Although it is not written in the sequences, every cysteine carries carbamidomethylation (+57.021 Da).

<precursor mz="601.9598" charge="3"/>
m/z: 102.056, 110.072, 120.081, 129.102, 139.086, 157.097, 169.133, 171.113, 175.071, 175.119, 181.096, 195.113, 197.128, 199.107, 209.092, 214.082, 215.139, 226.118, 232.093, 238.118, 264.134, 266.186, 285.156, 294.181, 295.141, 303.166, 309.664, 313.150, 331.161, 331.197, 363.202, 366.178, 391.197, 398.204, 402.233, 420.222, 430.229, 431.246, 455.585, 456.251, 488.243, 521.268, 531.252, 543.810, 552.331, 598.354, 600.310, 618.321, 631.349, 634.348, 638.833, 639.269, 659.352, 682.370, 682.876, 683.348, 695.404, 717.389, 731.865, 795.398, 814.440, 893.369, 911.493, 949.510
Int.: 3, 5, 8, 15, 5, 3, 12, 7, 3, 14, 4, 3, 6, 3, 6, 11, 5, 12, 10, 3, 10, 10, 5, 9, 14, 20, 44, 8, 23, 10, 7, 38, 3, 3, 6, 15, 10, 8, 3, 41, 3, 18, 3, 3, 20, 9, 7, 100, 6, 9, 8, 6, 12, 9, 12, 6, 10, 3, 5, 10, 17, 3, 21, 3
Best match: SSGVVPQS(ph)APPVPTASSR (secure, 99%)
Monoisotopic mass: 1802.8564 Da
Error: +0.7 ppm
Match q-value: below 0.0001
Protein match: ETS translocation variant 3 (ETV3, P41162)
Residues: 132-149
Order taken from the database: P6-A9, A15-S17
Fragment assignments: 129.102 [internal GV-CO] | 157.097 [internal GV] | 169.133 [internal VP-CO] | 171.113 [internal PT-CO] | 175.071 [b2] | 175.119 [y1] | 181.096 [internal PT-H2O] | 195.113 [internal PP] | 197.128 [internal VP] | 199.107 [internal PT] | 214.082 [b3-H2O] | 226.118 [internal PQ] | 232.093 [b3] | 294.181 [internal PPV] | 303.166 [a4] | 309.664 [y6^2] | 313.150 [b4-H2O] | 331.161 [b4] | 402.233 [a5] | 420.222 [y4] | 430.229 [b5] | 456.251 [y9^2] | 521.268 [y5] | 600.310 [y6-H2O] | 618.321 [y6] | 638.833 [y13-H3PO4^2] | 717.389 [y7] | 795.398 [b9-H3PO4] | 814.440 [y8] | 893.369 [b9] | 911.493 [y9]

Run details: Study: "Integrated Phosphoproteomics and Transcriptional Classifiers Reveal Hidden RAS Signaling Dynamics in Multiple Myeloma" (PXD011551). Taxon: Homo sapiens. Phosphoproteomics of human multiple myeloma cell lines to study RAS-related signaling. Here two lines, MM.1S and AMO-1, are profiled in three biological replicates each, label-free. Experimental condition: health: multiple myeloma; strain: AMO-1; extract: phosphopeptide enrichment (Fe3+-IMAC). For digestion, trypsin was used. Recorded with HCD fragmentation (instrument: Q Exactive Plus).